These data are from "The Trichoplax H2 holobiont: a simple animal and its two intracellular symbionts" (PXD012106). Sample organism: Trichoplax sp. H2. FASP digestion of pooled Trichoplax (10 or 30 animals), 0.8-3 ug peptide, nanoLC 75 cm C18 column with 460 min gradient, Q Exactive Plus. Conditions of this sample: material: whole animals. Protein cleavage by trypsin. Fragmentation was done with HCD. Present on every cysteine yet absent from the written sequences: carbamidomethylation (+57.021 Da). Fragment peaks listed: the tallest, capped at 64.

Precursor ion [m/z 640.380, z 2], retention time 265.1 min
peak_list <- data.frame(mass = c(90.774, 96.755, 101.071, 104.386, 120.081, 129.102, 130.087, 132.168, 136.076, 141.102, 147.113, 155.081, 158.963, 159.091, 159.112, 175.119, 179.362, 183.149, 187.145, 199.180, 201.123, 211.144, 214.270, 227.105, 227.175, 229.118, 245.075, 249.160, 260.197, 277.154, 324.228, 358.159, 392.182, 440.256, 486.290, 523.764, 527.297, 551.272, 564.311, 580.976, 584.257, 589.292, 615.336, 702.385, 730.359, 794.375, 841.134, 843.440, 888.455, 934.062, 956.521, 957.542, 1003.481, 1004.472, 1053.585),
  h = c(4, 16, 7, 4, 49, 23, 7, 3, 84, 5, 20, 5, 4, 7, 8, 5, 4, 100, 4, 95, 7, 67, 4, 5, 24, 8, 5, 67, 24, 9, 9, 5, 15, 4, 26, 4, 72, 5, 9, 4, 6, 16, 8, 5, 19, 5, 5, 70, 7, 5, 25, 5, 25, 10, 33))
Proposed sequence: IIPLLDEPELK (prob. 99%)
Mods: none | Molecular formula: C60H102N12O18 | Theoretical neutral mass: 1278.7435 Da | Bonds covered: 8 of 10 | Observed mass: 1278.745 Da | Order not fixed by the main ion series: P8-E9
Annotated peaks: 129.102 y1-H2O | 130.087 y1-NH3 | 147.113 y1 | 183.149 internal-IP-CO | 199.180 a2 | 201.123 internal-LD-CO | 211.144 internal-IP | 227.105 internal-EP | 227.175 b2 | 229.118 internal-LD | 245.075 internal-DE | 260.197 y2 | 324.228 b3 | 358.159 internal-LDE | 486.290 y4 | 527.297 y9++ | 615.336 y5 | 730.359 y6 | 843.440 y7 | 956.521 y8 | 1053.585 y9
Probably mixed in: YIDWIGREDL, 2+, precursor 640.32. Ions: 277.154 b2 | 392.182 b3 | 589.292 y5 | 888.455 y7 | 1003.481 y8